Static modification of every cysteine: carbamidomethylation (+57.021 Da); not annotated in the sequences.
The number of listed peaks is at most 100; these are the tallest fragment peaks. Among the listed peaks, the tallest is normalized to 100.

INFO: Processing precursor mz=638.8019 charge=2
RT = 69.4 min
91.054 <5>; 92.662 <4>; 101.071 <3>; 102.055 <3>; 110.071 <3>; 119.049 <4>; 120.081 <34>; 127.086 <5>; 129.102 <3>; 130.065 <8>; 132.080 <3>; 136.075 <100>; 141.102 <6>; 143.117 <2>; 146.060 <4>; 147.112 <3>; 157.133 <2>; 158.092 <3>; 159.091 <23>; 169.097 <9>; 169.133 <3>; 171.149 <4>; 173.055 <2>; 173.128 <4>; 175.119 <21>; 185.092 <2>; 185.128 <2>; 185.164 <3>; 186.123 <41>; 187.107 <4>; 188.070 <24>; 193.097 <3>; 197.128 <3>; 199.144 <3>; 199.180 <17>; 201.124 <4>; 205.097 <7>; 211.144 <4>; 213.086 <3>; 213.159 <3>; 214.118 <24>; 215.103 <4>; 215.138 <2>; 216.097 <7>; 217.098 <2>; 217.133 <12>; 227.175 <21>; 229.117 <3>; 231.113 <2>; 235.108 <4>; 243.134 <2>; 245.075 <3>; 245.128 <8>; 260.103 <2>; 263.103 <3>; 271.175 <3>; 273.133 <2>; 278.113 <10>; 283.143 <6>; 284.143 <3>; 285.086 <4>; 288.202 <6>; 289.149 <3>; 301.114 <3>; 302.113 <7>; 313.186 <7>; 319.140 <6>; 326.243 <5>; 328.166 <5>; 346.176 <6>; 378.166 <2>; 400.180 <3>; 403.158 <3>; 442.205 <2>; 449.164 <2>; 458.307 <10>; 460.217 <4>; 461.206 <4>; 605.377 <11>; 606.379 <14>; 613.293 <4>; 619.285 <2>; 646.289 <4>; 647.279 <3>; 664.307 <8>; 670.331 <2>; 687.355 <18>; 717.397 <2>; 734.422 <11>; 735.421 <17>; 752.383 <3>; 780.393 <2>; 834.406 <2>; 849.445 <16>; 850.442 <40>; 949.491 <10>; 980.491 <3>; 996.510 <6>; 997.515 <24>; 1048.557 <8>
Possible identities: {"NVVDGQPFTNW": 0.70}
Observed mass: 1275.589 Da
Identified fragments: a2 (186.12) | imm. F (120.08) | b2 (214.12) | imm. W (159.09) | y5 (664.31) | b3 (313.19) | y1 (205.10) | y2-NH3 (302.11) | y2 (319.14) | internal-PFT (346.18) | internal-PFT-H2O (328.17) | internal-PFTN (460.22) | b6 (613.29) | internal-VDGQ (400.18) | imm. Q (101.07) | y5-NH3 (647.28) | y3-NH3 (403.16) | internal-DGQ (301.11)

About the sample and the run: Sample from Homo sapiens. Salivary proteins methanol/chloroform precipitated, FASP trypsin digestion, C18 desalting; nanoLC C18 (60 min 6-40% acetonitrile gradient) on Q Exactive Orbitrap, top-10 data-dependent acquisition, positive mode. The sample: material: saliva. Proteins were proteolysed with trypsin. Fragmentation by HCD; spectra measured on Q Exactive.